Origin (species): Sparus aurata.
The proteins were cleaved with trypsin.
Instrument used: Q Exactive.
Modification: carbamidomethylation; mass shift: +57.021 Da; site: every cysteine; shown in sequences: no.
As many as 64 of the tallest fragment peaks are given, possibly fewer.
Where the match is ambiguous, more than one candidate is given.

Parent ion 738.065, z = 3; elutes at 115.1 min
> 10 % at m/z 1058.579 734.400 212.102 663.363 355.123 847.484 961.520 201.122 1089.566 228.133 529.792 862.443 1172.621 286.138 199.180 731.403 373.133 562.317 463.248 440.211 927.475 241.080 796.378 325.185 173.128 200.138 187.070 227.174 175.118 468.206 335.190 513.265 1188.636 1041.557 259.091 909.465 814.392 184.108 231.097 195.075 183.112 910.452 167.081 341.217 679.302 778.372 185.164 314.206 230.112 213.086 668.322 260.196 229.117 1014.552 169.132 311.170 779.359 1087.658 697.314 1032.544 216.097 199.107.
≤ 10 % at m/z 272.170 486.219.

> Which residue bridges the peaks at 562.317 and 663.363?
The distance between the peaks is 101.046, which fits the residue mass of threonine (T), 101.048.

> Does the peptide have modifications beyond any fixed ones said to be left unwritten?
No, none to report.

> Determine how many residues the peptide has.
Peptide length = 20 residues.

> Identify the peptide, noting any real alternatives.
EENIQTVLINPNIATVQTSK
Assignment confidence: 99%
Other contenders: -

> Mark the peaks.
173.128 internal TV-CO; 183.112 internal TV-H2O; 184.108 internal NP-CO; 199.180 internal LI-CO; 200.138 internal NI-CO; 201.122 internal TV; 212.102 internal NP; 227.174 internal LI; 228.133 internal NI; 230.112 internal QT; 231.097 a2; 241.080 b2-H2O; 259.091 b2; 314.206 internal TVL; 325.185 internal INP; 335.190 y3; 341.217 internal LIN; 355.123 b3-H2O; 373.133 b3; 463.248 y4; 468.206 b4-H2O; 486.219 b4; 529.792 y10 2+; 562.317 y5; 663.363 y6; 697.314 b6-H2O; 734.400 y7; 796.378 b7-H2O; 814.392 b7; 847.484 y8; 909.465 b8-H2O; 910.452 b8-NH3; 927.475 b8; 961.520 y9; 1041.557 y10-NH3; 1058.579 y10; 1172.621 y11

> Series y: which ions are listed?
y3, y4, y5, y6, y7, y8, y9, y10 and y11.

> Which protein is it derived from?
Multifunctional protein CAD (CAD, A0A671UBA5), residues 436 to 455.